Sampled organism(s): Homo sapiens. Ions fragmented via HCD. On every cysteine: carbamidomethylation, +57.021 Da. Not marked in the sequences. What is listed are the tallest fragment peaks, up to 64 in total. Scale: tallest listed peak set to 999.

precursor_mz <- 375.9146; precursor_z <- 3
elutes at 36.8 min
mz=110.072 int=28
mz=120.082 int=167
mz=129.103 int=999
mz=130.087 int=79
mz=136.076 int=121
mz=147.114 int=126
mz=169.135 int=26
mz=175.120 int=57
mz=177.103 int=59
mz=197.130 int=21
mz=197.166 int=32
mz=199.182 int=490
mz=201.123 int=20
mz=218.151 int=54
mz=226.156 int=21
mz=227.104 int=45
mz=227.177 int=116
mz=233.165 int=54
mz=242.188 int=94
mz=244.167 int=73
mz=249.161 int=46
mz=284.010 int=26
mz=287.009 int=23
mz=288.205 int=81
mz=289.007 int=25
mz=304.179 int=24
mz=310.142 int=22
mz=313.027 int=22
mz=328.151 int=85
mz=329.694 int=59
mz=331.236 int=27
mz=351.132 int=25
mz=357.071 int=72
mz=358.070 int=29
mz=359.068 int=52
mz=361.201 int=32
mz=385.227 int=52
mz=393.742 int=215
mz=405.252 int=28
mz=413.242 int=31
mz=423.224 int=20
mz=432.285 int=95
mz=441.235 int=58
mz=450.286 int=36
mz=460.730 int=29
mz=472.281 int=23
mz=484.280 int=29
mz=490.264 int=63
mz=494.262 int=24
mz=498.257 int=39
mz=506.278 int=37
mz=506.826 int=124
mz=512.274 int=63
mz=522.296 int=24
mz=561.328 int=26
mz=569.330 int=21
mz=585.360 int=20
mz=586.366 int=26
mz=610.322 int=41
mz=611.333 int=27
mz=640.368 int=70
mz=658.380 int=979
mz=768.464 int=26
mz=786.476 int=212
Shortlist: {"ILIKPETLAK": "99%"}
Mods: none
Theoretical neutral mass: 1124.7169 Da
Share of listed intensity explained: 73%
Bond coverage: 9 of 9
Protein match: Nardilysin (NRDC, O43847)
Taxon: Homo sapiens
Observed mass: 1124.722 Da
Order not fixed by the main ion series: none
Peak identities: 129.103 is y1-H2O, 130.087 is y1-NH3, 147.114 is y1, 199.182 is a2, 201.123 is y2-NH3, 218.151 is y2, 226.156 is int(KP), 227.104 is int(PE), 227.177 is b2, 242.188 is int(IK), 310.142 is int(PET-H2O), 328.151 is int(PET), 329.694 is y6++, 331.236 is y3, 385.227 is y7-NH3++, 393.742 is y7++, 432.285 is y4, 441.235 is int(PETL), 450.286 is y8++, 506.826 is y9++, 512.274 is int(PETLA), 561.328 is y5, 640.368 is y6-H2O, 658.380 is y6, 768.464 is y7-H2O, 786.476 is y7